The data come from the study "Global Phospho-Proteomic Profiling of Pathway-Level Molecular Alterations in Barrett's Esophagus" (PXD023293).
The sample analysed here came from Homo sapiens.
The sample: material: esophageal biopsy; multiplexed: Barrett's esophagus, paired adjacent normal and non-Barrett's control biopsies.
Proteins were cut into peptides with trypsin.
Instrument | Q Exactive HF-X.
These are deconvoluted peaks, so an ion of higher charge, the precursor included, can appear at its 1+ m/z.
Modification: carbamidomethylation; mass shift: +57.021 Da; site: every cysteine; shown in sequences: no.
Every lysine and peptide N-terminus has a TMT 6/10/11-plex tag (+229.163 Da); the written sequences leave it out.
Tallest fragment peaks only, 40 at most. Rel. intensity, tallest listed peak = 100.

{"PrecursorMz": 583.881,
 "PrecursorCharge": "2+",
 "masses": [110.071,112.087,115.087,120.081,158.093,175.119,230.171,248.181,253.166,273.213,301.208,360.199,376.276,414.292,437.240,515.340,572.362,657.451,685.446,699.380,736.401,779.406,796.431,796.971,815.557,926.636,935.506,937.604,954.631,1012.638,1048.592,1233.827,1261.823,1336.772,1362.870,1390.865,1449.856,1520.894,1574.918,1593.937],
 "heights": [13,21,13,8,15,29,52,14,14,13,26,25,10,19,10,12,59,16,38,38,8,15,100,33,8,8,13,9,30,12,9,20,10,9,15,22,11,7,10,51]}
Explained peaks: {"imm. R-NH3": 112.087, "cleaved tag": 230.171, "a1": 273.213, "b1": 301.208, "b2": 414.292, "b3": 515.340, "b4": 572.362, "a5": 657.451, "b5": 685.446, "a7": 926.636, "b7-NH3": 937.604, "b7": 954.631}
Candidate peptides:
#1 AITGILRPP	high
Modifications: only the fixed ones
Chemical formula: C51[13C]4H96N13[15N]O13
Theoretical neutral mass: 1165.7386 Da
Taxon: Homo sapiens
Observed mass: 1165.747 Da
Specificity: one end was not made by the enzyme
Order not shown by the fragments: L6-R7